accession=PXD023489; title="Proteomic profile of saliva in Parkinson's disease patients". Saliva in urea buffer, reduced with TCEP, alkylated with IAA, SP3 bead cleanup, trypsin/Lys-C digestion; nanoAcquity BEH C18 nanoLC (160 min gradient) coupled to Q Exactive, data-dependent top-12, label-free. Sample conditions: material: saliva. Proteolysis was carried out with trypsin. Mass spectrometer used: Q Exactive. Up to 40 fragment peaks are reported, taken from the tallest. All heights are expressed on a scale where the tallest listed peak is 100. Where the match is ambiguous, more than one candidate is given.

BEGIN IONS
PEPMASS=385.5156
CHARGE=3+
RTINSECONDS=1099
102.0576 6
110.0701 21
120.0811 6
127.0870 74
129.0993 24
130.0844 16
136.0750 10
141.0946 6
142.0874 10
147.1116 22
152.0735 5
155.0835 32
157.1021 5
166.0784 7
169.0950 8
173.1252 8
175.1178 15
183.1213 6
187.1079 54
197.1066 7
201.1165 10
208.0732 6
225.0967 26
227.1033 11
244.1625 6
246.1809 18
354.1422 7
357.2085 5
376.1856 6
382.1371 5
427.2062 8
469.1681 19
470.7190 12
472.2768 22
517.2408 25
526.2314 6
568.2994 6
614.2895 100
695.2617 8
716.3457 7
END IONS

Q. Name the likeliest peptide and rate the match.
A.
* DVSHEDPEVK: 0.99

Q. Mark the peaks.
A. a2 at 187.1079, y1 at 147.1116, y4 at 472.2768, imm H at 110.0701, int. SHED at 469.1681, y2 at 246.1809, y1-NH3 at 130.0844, y8++ at 470.7190, y7++ at 427.2062, int. SHE at 354.1422, y6 at 716.3457, int. HED at 382.1371

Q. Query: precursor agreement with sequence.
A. The error is -0.1 ppm relative to the theoretical m/z of 385.5157.

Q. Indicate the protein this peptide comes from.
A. Immunoglobulin gamma-1 heavy chain (P0DOX5), residues 267 to 276 (shared; other genes: 1).